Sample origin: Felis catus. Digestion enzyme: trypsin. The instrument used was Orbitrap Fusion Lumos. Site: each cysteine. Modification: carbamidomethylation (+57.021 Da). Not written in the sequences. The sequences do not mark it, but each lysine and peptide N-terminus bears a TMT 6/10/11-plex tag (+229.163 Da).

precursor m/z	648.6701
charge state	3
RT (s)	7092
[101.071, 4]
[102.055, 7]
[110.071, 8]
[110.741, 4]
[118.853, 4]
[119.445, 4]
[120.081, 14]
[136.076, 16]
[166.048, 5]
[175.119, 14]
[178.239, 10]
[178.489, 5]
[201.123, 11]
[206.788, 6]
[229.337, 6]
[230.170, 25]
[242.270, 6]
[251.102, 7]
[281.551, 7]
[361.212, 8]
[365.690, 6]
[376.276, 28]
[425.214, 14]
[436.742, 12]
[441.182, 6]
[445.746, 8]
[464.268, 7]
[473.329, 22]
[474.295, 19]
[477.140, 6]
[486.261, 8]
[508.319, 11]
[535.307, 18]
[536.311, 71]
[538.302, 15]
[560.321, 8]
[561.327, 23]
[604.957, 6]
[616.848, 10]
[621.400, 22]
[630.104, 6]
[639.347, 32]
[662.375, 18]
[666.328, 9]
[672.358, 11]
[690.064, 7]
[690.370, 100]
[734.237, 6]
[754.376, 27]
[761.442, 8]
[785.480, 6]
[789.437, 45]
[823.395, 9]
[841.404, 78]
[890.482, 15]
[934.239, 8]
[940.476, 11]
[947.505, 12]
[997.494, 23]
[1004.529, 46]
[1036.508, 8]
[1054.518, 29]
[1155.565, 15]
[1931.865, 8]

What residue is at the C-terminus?
R (arginine).

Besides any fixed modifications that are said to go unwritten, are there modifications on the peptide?
None.

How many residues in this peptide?
Number of residues: 16.

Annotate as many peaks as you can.
175.119  y1
425.214  y3
538.302  y4
639.347  y5
754.376  y6
841.404  y7
940.476  y8
997.494  y9
1054.518  y10
1155.565  y11
361.212  b1
474.295  b2
561.327  b3
690.370  b4
789.437  b5
890.482  b6
947.505  b7
1004.529  b8
823.395  y7-H2O
1036.508  y10-H2O
672.358  b4-H2O
662.375  a4
761.442  a5
201.123  int(IS)
251.102  int(SY)
102.055  E immonium
136.076  Y immonium
230.170  intact tag

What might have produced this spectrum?
MISEVTGGVSDTISYR (confidence 0.99)

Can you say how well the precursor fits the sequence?
The error is +0.6 ppm, given a calculated m/z of 648.6697.

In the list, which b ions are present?
b1, b2, b3, b4, b5, b6, b7 and b8.

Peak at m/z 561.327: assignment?
That peak, m/z 561.327, is b3: the first 3 residues (MIS), charge 1+.